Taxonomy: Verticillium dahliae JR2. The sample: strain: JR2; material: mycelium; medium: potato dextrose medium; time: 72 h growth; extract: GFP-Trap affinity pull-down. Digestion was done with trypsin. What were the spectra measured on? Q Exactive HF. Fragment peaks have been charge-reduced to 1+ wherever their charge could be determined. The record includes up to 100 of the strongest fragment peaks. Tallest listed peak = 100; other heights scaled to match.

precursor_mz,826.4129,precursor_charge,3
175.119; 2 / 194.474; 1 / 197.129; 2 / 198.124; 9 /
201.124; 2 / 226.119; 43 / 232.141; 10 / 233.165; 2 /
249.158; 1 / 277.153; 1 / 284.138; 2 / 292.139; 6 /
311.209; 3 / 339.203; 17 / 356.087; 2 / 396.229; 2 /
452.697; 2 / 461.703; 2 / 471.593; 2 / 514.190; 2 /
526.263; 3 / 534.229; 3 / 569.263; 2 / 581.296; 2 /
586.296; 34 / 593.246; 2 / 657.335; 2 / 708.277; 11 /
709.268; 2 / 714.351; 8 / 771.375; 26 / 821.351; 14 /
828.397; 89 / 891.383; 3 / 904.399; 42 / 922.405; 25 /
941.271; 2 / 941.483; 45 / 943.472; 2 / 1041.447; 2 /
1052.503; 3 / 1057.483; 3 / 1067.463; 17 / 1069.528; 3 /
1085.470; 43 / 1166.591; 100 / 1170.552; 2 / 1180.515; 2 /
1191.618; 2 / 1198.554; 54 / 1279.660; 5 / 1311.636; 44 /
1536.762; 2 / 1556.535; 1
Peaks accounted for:
ion	m/z
y1 +R	175.119
y2 +G	232.141
y6	586.296
y7 +A	657.335
y8 +G	714.351
y9 +G	771.375
y10 +G	828.397
y11 +L	941.483
y12 +Q	1069.528
y13 +P	1166.591
y14 +L	1279.660
b2 +H[Carbamidomethyl]P	292.139
b4 +WD	593.246
b5 +D	708.277
b6 +I	821.351
b7 +T	922.405
b7^2	461.703
b8 +Y	1085.470
b9 +I	1198.554
b10 +L	1311.636
b12 +PQ	1536.762
y6-17	569.263
y12-17	1052.503
y12-18^2	526.263
b7-18	904.399
b7-18^2	452.697
b8-18	1067.463
b8-18^2	534.229
a9	1170.552
internal PQ-28	198.124
internal PQ	226.119
internal YI-28	249.158
internal YI	277.153
internal PW	284.138
internal LPQ	339.203
internal PWDD	514.190
Candidates: {"H[Carbamidomethyl]PWDDITYILPQLGGGAPGAEGR": "45%", "[Carbamidomethyl]-HPWDDITYILPQLGGGAPGAEGR": "25%", "something unlisted": "30%"}
Measured neutral mass: 2476.217 Da